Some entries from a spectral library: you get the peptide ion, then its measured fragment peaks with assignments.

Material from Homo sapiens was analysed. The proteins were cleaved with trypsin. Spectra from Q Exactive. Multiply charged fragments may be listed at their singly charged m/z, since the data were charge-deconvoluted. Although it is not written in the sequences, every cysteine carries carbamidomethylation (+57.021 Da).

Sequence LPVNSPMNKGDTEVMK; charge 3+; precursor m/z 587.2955
127.039[8]
129.066[6]
129.102[73] [y1-H2O]
130.086[32] [y1-NH3]
132.077[5]
133.043[4]
136.075[20]
141.065[4]
143.081[5]
143.118[8]
145.050[4]
145.097[13]
147.112[63] [y1]
149.023[16]
151.084[24]
152.034[5]
155.118[19]
157.133[5]
159.091[13]
159.633[5]
166.061[4]
167.080[4]
167.093[6]
169.060[7]
169.133[64]
171.076[16]
175.118[17]
183.111[4]
183.149[24] [a2]
185.092[5]
185.165[4]
186.087[7]
197.129[25]
200.139[59]
201.122[4]
202.082[5]
202.109[4]
207.124[15]
211.144[16] [b2]
212.103[16]
226.119[17]
228.172[5]
229.118[42]
230.113[5]
231.097[5]
246.181[46]
253.094[12]
260.197[6]
278.153[27] [y2]
284.160[4]
288.136[4]
311.171[19] [internal PVN]
316.127[5]
342.202[100]
345.129[4]
359.265[36]
363.139[27]
377.217[12] [y3]
381.151[25]
381.249[4]
398.204[8] [internal PVNS]
413.276[18]
441.270[23]
473.191[4]
488.305[6]
537.770[4]
538.265[8]
562.830[4]
571.826[15]
578.814[4]
607.310[7] [y5]
608.313[7]
635.782[4]
660.301[6] [y12-NH3²⁺]
707.390[4]
716.836[6] [y13-H2O²⁺]
717.324[14] [y13-NH3²⁺]
720.369[4]
738.393[4]
771.407[7]
779.363[28] [y7]
823.898[16] [y15²⁺]
858.449[7]
884.480[5]
956.509[15]
977.473[5]
1021.513[5] [y9]
1022.586[23]
1039.760[4]
1044.569[45]
1074.521[12]
1107.095[5]
1150.677[29]
1249.585[53] [y11]
1336.624[19] [y12]
1385.765[13]
1450.670[73] [y13]
1549.735[31] [y14]
1646.783[40] [y15]
1766.967[26]
Probability: 0.99

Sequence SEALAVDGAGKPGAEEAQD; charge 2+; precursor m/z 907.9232
129.102[8]
131.308[4]
157.133[5] [internal AL-CO]
159.907[5]
162.396[4]
178.053[18]
183.076[5]
185.128[23] [internal AL]
189.086[7] [a2]
200.103[8] [internal AQ]
217.081[43] [b2]
244.093[8] [y2-H2O]
245.076[24] [y2-NH3]
256.165[9] [internal ALA]
262.103[16] [y2]
265.756[4]
270.109[9] [b3-H2O]
274.187[6]
284.760[4]
288.118[100] [b3]
314.134[7]
321.014[4]
359.157[14]
373.206[14] [a4]
383.192[16] [b4-H2O]
401.203[20] [b4]
425.211[4]
427.219[6]
444.247[9] [a5]
454.229[20] [b5-H2O]
456.242[4]
466.194[5]
472.238[37] [b5]
537.238[4]
555.239[5] [internal PGAEEA]
571.309[7] [b6]
683.296[7]
778.127[5]
798.330[5] [y8-H2O]
799.316[5] [y8-NH3]
816.335[64] [y8]
933.526[6]
944.437[5] [y9]
983.440[5] [y10-H2O]
1001.454[15] [y10]
1129.512[26] [y12]
1244.537[40] [y13]
1343.611[21] [y14]
1414.654[23] [y15]
1415.630[6]
Probability: 0.99